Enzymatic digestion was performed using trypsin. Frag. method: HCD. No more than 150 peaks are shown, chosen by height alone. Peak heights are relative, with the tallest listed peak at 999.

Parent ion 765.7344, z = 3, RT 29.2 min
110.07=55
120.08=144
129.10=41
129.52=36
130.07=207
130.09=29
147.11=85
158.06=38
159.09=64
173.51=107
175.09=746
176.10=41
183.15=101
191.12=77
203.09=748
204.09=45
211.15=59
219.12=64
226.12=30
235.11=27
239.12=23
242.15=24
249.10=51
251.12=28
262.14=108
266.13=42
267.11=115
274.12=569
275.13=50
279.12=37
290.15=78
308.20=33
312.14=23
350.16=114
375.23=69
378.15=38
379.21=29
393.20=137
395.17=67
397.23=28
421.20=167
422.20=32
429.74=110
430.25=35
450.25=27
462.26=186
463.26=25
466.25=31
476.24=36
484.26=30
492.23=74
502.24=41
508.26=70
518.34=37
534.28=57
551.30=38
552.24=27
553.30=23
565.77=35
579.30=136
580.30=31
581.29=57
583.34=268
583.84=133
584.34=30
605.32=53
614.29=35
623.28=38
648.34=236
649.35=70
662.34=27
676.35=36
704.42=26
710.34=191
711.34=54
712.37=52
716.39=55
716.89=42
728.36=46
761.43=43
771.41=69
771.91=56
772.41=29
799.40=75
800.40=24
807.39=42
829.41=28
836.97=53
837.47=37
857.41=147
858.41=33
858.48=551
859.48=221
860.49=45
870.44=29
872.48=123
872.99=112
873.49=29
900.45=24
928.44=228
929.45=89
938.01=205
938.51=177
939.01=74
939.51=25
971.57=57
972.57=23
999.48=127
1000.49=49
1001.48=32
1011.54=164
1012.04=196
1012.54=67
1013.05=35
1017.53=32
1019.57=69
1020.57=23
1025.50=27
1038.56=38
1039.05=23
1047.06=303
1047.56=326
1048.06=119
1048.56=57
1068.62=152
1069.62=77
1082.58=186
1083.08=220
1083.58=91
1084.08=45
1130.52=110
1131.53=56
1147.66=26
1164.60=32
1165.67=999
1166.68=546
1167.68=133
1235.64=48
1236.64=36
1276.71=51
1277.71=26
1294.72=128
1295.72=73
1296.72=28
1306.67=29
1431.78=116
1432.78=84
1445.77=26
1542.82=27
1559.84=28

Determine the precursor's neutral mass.
With 1.00728 as the proton mass, (m/z − 1.00728) × 3 = 2294.181 Da.

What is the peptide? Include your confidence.
MAAFMALQHEPPLPIWSLDK - high

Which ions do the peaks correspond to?
mz,ion
147.11,y1
262.14,y2
375.23,y3
462.26,y4
648.34,y5
761.43,y6
858.48,y7
429.74,y7^2
971.57,y8
1068.62,y9
1165.67,y10
583.34,y10^2
1294.72,y11
1431.78,y12
716.39,y12^2
1559.84,y13
836.97,y14^2
872.48,y15^2
938.01,y16^2
1011.54,y17^2
1047.06,y18^2
1082.58,y19^2
203.09,b2
274.12,b3
421.20,b4
552.24,b5
623.28,b6
1130.52,b10
565.77,b10^2
614.29,b11^2
1017.53,b18^2
129.10,y1-H2O
130.09,y1-NH3
1147.66,y10-H2O
1276.71,y11-H2O
1542.82,y13-NH3
771.41,y13-H2O^2
175.09,a2
393.20,a4
183.15,PL-CO internal
191.12,AF-CO internal
211.15,PL internal
219.12,AF internal
239.12,HE-CO internal
242.15,LQ internal
249.10,HE-H2O internal
251.12,FM-CO internal
266.13,QH internal
267.11,HE internal
279.12,FM internal
290.15,AAF internal
308.20,PPL internal
350.16,AFM internal
379.21,LQH internal
395.17,QHE internal
397.23,PIW internal
450.25,ALQH internal
484.26,PIWS internal
502.24,WSLD internal
508.26,LQHE internal
518.34,PPLPI internal
704.42,PPLPIW internal
712.37,PIWSLD internal
110.07,immonium H
120.08,immonium F
159.09,immonium W
176.10,a2 M+1
204.09,b2 M+1
275.13,b3 M+1
422.20,b4 M+1
430.25,y7^2 M+1
463.26,y4 M+1
583.84,y10^2 M+1
584.34,y10^2 M+2
649.35,y5 M+1
716.89,y12^2 M+1
771.91,y13-H2O^2 M+1
772.41,y13-H2O^2 M+2
837.47,y14^2 M+1
859.48,y7 M+1
860.49,y7 M+2
872.99,y15^2 M+1
873.49,y15^2 M+2
938.51,y16^2 M+1
939.01,y16^2 M+2
939.51,y16^2 M+3
972.57,y8 M+1
1012.04,y17^2 M+1
1012.54,y17^2 M+2
1013.05,y17^2 M+3
1047.56,y18^2 M+1
1048.06,y18^2 M+2
1048.56,y18^2 M+3
1069.62,y9 M+1
1083.08,y19^2 M+1
1083.58,y19^2 M+2
1084.08,y19^2 M+3
1131.53,b10 M+1
1166.68,y10 M+1
1167.68,y10 M+2
1277.71,y11-H2O M+1
1295.72,y11 M+1
1296.72,y11 M+2
1432.78,y12 M+1